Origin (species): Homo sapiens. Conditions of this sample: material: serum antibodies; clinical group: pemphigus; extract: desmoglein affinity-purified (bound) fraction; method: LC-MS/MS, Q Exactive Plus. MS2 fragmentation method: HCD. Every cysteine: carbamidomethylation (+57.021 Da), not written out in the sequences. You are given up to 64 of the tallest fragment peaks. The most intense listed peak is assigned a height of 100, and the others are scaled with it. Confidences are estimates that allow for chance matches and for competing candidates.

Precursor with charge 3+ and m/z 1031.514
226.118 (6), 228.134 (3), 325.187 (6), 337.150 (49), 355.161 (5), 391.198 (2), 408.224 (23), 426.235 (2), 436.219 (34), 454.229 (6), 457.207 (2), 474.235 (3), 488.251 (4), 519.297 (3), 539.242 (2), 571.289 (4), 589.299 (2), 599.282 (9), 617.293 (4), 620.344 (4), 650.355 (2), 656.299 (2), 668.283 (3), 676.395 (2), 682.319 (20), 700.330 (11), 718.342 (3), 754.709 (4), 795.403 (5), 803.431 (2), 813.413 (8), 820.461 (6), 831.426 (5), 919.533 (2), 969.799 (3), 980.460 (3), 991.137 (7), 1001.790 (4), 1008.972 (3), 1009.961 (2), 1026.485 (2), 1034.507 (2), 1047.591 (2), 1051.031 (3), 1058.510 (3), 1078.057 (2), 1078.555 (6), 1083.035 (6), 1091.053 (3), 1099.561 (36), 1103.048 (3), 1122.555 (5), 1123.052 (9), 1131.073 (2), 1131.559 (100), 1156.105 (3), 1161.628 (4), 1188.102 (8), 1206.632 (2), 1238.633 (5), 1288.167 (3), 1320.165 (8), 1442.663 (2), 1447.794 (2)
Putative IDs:
1. EPQVYTLPPSQEEM(+15.99)TKNQVSLTCLVKG (0.90)
PTMs: oxidation on M14
Monoisotopic mass: 3091.5206 Da
Cleavages seen: 8 of 26
Measured neutral mass: 3091.520 Da
Residues the ladder does not order: E1-Q3, S10-M14, T15-G27
Explained peaks: 226.118 int(PQ), 228.134 int(QV), 325.187 int(PQV), 337.150 b3-H2O, 355.161 b3, 391.198 int(QVY), 426.235 a4, 436.219 b4-H2O, 454.229 b4, 474.235 int(TCLV), 488.251 int(PQVY), 589.299 a5, 599.282 b5-H2O, 617.293 b5, 700.330 b6-H2O, 718.342 b6, 803.431 a7, 813.413 b7-H2O, 831.426 b7, 1034.507 y18²⁺, 1051.031 y19-CH4SO²⁺, 1083.035 y19²⁺, 1099.561 y20-CH4SO²⁺, 1122.555 y20-H2O²⁺, 1123.052 y20-NH3²⁺, 1131.559 y20²⁺, 1156.105 y21-CH4SO²⁺, 1188.102 y21²⁺, 1206.632 y22-CH4SO²⁺, 1238.633 y22²⁺, 1320.165 y23²⁺, 1447.794 y13